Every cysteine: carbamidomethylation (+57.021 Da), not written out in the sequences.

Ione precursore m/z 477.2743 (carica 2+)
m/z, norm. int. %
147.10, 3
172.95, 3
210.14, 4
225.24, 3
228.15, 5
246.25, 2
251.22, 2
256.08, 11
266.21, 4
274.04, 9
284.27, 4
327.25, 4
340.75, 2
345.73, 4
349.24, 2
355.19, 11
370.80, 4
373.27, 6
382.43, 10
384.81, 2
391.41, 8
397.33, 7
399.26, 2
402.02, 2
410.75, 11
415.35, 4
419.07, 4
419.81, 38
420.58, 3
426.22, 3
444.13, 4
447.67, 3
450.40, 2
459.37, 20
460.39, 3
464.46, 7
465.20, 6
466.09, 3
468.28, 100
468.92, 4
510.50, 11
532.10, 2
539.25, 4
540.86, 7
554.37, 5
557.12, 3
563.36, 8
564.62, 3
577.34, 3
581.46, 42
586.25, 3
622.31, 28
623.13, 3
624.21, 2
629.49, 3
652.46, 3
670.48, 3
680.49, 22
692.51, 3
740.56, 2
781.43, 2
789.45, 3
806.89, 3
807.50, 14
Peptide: DGTVALLHK (99%)
PTMs: none
Matched intensity: 62%
Cleavages seen: 7 of 8
Interpreted peaks: y1+ 147.10; y2+ 284.27; y3+ 397.33; y4+ 510.50; y5+ 581.46; y6+ 680.49; y8++ 419.81; b3+ 274.04; b4+ 373.27; b7+ 670.48; b8+ 807.50; y2-H2O+ 266.21; y7-H2O++ 382.43; y8-H2O++ 410.75; b4-H2O+ 355.19; b5-H2O+ 426.22; b7-H2O+ 652.46; b8-H2O+ 789.45; a3+ 246.25; b3-H2O+ or y4++ 256.08; precursor-H2O++ 468.28

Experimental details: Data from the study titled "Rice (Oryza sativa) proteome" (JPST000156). Species: Oryza sativa. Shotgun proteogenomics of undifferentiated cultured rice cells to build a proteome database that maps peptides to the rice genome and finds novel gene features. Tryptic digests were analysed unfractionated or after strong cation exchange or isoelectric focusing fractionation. Recorded for this sample: material: undifferentiated cultured cells; extract: tryptic digest. Proteins were digested with trypsin. The instrument in this experiment was LTQ Orbitrap. Fragment masses are of low resolution, good to about 0.5 m/z.